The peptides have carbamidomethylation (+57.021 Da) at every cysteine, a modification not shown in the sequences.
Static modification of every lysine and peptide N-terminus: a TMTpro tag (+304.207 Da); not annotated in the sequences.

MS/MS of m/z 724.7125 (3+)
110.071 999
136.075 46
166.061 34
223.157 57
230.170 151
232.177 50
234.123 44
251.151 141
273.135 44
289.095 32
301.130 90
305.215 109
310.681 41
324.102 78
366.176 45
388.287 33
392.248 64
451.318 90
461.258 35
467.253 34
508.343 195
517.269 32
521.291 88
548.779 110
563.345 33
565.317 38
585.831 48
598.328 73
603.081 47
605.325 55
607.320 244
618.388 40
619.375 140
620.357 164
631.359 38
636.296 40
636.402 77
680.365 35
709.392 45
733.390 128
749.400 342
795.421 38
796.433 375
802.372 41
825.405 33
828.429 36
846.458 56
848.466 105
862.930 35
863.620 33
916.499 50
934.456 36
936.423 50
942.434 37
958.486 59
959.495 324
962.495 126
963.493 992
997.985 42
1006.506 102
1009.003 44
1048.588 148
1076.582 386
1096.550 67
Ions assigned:
451.318,y1 +K
508.343,y2 +G
636.402,y3 +Q
796.433,y4 +C
959.495,y5 +Y
1096.550,y6 +H
548.779,y6²⁺
605.325,y7²⁺ +I
392.248,b1 +S
521.291,b2 +E
620.357,b3 +V
749.400,b4 +E
848.466,b5 +V
963.493,b6 +D
1076.582,b7 +I
607.320,b8²⁺ +H
618.388,y3-H2O
619.375,y3-NH3
598.328,b8-H2O²⁺
1048.588,a7
223.157,IH-CO internal
251.151,IH internal
273.135,HY-CO internal
289.095,CQ internal
301.130,HY internal
324.102,YC internal
366.176,DIH internal
110.071,imm. H
136.075,imm. Y
305.215,cleaved tag
Proposed peptide: SEVEVDIHYCQGK 0.99
PTMs: only the fixed ones | Formula: C82[13C]14H152N20[15N]4O30S | Monoisotopic mass: 2171.1178 Da | Mass error: -1.0 ppm | Protein: von Willebrand factor (VWF, P04275) | Neutral mass: 2171.116 Da | Order not fixed by the main ion series: none

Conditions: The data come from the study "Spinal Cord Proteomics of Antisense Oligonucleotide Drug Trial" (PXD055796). Sample origin: Homo sapiens. Protease used: trypsin. Recorded with HCD fragmentation (instrument: Orbitrap Astral).